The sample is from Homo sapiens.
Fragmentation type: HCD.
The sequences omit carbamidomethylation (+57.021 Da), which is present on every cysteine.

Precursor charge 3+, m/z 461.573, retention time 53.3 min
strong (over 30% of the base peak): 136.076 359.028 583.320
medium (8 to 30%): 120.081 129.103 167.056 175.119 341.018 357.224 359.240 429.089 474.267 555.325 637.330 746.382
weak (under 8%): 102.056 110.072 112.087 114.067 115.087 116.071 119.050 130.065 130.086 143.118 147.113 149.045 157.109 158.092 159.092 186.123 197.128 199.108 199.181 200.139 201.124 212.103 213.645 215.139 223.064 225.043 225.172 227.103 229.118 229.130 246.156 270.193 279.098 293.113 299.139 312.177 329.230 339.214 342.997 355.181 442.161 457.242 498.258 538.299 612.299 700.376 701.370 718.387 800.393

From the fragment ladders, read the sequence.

Given a precursor m/z of 461.573 and a charge of 3+, the neutral mass equals 1381.697 Da.

The y series goes from the C-terminus, and its starting value is water plus a proton (19.018):
y1 175.119: +156.101 = R
y2 246.156: +71.037 = A
y3 359.240: +113.084 = L/I
y4 474.267: +115.027 = D
y5 637.330: +163.063 = Y
y6 800.393: +163.063 = Y
MH+ - last y ion: 582.31 = a gap, not read here

b ladder, starting at 1.007 for a proton, read from the N-terminus:
b2 270.193: +269.186 = tentatively L/I + R, order unknown
b3 357.224: +87.031 = S
b5 583.320: +226.096 = tentatively E + P, order unknown
b6 746.382: +163.062 = Y

Together the steps give [gap 269.186]S[gap 226.096]YYDLAR, with each open stretch written as its mass. L is written for L/I.

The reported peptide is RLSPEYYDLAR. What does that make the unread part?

RL accounts for the 269.186 gap (calc. 269.185).
PE accounts for the 226.096 gap (calc. 226.095).
Whole peptide: calculated 1381.699 Da, measured 1381.697.

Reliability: 0.99
Peak labels:
m/z 175.12: y1
m/z 246.16: y2
m/z 359.24: y3
m/z 474.27: y4
m/z 637.33: y5
m/z 800.39: y6
m/z 270.19: b2
m/z 357.22: b3
m/z 583.32: b5
m/z 746.38: b6
m/z 157.11: y1-18
m/z 158.09: y1-17
m/z 229.13: y2-17
m/z 457.24: y4-17
m/z 339.21: b3-18
m/z 329.23: a3
m/z 555.33: a5
m/z 718.39: a6
m/z 199.11: int PE-28
m/z 201.12: int LS
m/z 227.10: int PE
m/z 229.12: int DL
m/z 279.10: int YD
m/z 293.11: int EY
m/z 442.16: int YYD
m/z 102.06: Imm-E
m/z 112.09: Imm-R-17
m/z 136.08: Imm-Y